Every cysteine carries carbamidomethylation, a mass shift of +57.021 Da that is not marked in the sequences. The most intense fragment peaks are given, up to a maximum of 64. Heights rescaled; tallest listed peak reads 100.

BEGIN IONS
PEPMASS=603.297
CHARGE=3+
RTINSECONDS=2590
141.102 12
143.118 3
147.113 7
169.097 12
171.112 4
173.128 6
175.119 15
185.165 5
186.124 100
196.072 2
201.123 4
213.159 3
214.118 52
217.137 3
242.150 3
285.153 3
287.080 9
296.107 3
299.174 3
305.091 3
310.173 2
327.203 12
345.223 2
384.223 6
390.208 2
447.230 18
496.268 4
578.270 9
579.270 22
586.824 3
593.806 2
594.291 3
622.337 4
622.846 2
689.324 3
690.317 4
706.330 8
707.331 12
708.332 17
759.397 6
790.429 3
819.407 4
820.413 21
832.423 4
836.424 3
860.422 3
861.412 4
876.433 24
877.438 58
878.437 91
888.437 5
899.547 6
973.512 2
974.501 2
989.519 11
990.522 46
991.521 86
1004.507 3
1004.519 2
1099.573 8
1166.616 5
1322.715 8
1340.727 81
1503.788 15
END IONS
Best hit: GSCYPATGDLLVGRADR
P(correct): 0.90
Modifications: only the fixed ones
Molecular formula: C75H122N24O26S
Monoisotopic mass: 1806.8683 Da
Intensity explained: 17%
Bonds covered: 7 of 16
Protein match: Laminin subunit beta-2 (LAMB2, P55268)
Precursor neutral mass: 1806.869 Da
Stretches of unproven order: G1-S2, T7-D9, L10-D16
Annotation:
y1+ +R	175.119
y8+	899.547
y11++ +TGD	586.824
y12++ +A	622.337
y13+ +P	1340.727
y14+ +Y	1503.788
y15++ +C	832.423
b3+ +GSC	305.091
y13-H2O+	1322.715
b3-H2O+	287.080
Likely also present: NVIGLQMGTNR, charge 2, m/z 601.82; its peaks: b2+ 214.118, b3+ 327.203, b4+ 384.223, y3+ 390.208, y4+ 447.230, y5+ 578.270, y6+ 706.330, y7+ 819.407, y8+ 876.433, y9+ 989.519

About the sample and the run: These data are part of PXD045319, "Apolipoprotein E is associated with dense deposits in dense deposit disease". The sample derives from Homo sapiens. Sample conditions: material: laser-microdissected glomeruli (FFPE kidney biopsy); clinical group: C3 glomerulonephritis. Enzyme used for proteolysis: trypsin.